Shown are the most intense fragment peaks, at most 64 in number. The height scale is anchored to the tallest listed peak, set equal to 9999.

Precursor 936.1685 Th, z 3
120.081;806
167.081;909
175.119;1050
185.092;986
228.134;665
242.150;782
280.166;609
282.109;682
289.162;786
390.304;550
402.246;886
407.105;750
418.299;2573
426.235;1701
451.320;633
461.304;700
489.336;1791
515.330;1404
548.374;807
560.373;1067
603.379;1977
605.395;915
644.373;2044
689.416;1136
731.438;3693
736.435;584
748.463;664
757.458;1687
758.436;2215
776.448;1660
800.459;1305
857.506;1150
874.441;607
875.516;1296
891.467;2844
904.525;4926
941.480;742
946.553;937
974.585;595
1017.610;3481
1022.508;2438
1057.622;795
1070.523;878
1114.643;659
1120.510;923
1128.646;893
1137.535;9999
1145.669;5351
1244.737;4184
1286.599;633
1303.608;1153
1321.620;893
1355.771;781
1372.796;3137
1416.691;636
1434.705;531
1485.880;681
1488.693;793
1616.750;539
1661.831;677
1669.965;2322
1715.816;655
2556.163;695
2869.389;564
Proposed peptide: (+304.21)-IANQC(+57.02)MDPSLQVQLFIEILNR - 0.99
Formula: C117[13C]7H205N31[15N]2O36S2; Monoisotopic mass: 2805.4842 Da; Explained intensity: 75%; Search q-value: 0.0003; From protein: Vacuolar protein sorting-associated protein 35 (Vps35, A0A8I6AI89); Residues: 706-726; Taxon: Rattus norvegicus; Stretches of unproven order: P8-S9
Peak identities: 120.081 -> imm F | 167.081 -> internal PS-H2O | 175.119 -> y(1) | 185.092 -> internal PS | 228.134 -> internal QV | 242.150 -> internal LQ | 289.162 -> y(2) | 390.304 -> a(1) | 402.246 -> y(3) | 407.105 -> internal C(+57.02)MD | 418.299 -> b(1) | 426.235 -> internal PSLQ | 489.336 -> b(2) | 515.330 -> y(4) | 603.379 -> b(3) | 644.373 -> y(5) | 731.438 -> b(4) | 757.458 -> y(6) | 874.441 -> b(5)-NH3 | 891.467 -> b(5) | 904.525 -> y(7) | 1017.610 -> y(8) | 1022.508 -> b(6) | 1120.510 -> b(7)-NH3 | 1128.646 -> y(9)-NH3 | 1137.535 -> b(7) | 1145.669 -> y(9) | 1244.737 -> y(10) | 1303.608 -> b(9)-H2O | 1321.620 -> b(9) | 1355.771 -> y(11)-NH3 | 1372.796 -> y(11) | 1416.691 -> b(10)-H2O | 1434.705 -> b(10) | 1485.880 -> y(12) | 1661.831 -> b(12) | 1669.965 -> y(14)

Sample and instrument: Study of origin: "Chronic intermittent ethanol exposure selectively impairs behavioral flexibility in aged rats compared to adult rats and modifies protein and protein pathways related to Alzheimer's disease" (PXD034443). Sample organism: Rattus norvegicus. enzyme=trypsin. Recorded on Q Exactive HF.